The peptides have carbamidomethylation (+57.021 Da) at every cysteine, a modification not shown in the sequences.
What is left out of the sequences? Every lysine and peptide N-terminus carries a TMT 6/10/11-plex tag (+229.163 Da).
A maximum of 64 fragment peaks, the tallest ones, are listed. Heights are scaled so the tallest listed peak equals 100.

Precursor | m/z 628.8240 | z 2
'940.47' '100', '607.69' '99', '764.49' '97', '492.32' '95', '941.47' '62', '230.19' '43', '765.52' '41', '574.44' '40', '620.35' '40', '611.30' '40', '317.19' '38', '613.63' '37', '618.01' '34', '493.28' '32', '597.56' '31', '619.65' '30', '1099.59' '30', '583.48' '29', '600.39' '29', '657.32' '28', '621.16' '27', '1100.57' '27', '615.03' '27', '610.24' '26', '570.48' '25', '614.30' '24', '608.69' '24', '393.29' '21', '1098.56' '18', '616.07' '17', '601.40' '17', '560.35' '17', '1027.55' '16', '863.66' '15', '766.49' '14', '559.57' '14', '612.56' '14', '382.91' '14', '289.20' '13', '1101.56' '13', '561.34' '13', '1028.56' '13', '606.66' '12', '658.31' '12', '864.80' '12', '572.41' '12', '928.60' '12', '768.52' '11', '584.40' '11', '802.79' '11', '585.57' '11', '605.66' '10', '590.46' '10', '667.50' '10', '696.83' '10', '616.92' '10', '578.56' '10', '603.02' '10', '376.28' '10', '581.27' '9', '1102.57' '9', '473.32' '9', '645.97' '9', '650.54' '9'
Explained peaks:
y5	560.35
y6	657.32
y8	940.47
b1	317.19
b3	600.39
b5	768.52
b6	928.60
a1	289.20
a3	572.41
prec-H2O^2	619.65
y6 iso1	658.31
y8 iso1	941.47
Best candidate: SPWPACGPR (confidence 0.98)
Modifications: only the fixed ones; Chemical formula: C53[13C]4H86N15[15N]O14S; Calculated mass: 1255.6335 Da; Matched intensity: 23%; Bond coverage: 5 of 8; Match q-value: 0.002; From protein: Nck-associated protein 5-like (NCKAP5L, Q9HCH0); Location: 1062-1070; Protein's organism: Homo sapiens; Neutral mass: 1255.633 Da; Stretches of unproven order: P2-W3, G7-R9

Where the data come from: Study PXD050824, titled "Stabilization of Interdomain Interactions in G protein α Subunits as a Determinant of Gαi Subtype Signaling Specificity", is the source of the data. The sample originates from Homo sapiens. Proteins were subjected to digestion with trypsin. Instrument: Orbitrap Fusion (fragmentation by CID). Fragment m/z values are accurate only to about 0.5.